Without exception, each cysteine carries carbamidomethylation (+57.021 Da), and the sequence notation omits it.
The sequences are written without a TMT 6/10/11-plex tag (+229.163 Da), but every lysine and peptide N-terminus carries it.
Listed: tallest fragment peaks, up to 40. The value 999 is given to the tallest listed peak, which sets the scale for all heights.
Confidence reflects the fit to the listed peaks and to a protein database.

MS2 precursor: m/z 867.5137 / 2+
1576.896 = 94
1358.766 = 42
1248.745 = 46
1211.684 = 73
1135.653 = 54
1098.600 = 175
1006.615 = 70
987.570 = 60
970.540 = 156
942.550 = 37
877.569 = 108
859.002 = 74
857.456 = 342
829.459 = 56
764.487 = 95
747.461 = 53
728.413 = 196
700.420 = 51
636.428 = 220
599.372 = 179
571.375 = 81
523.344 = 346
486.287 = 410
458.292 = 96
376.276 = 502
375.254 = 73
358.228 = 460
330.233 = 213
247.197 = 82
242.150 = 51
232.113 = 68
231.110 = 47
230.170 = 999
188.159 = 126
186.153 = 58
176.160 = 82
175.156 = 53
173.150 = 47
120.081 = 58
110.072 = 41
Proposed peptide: QQLEELQLFK (prob. 99%)
PTMs: only the fixed ones; Precursor mass error: -0.0 ppm; Share of listed intensity explained: 86%; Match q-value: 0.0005; Taxon: Mus musculus; Observed mass: 1733.013 Da
Peak identities: y1 at 376.276, y2 at 523.344, y3 at 636.428, y4 at 764.487, y5 at 877.569, y6 at 1006.615, y7 at 1135.653, y8 at 1248.745, b1 at 358.228, b2 at 486.287, b3 at 599.372, b4 at 728.413, b5 at 857.456, b6 at 970.540, b7 at 1098.600, b8 at 1211.684, y4-NH3 at 747.461, a1 at 330.233, a2 at 458.292, a3 at 571.375, a4 at 700.420, a5 at 829.459, a6 at 942.550, p-NH3(2+) at 859.002, internal QL at 242.150, F immonium at 120.081, intact tag at 230.170

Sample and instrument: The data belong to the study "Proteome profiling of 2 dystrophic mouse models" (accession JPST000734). The sample derives from Mus musculus. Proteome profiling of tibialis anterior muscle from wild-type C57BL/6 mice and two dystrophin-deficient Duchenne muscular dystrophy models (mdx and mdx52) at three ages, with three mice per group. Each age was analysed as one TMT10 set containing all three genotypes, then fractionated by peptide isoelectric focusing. Sample conditions: strain: C57BL/6 background; material: tibialis anterior muscle; health: mixed: healthy and Duchenne muscular dystrophy models; multiplexed genotypes: wild type, mdx, mdx52 (3 mice each); fraction: IEF fraction 52. Protease for the digest: trypsin. The instrument in this experiment was Q Exactive; ions were fragmented by HCD.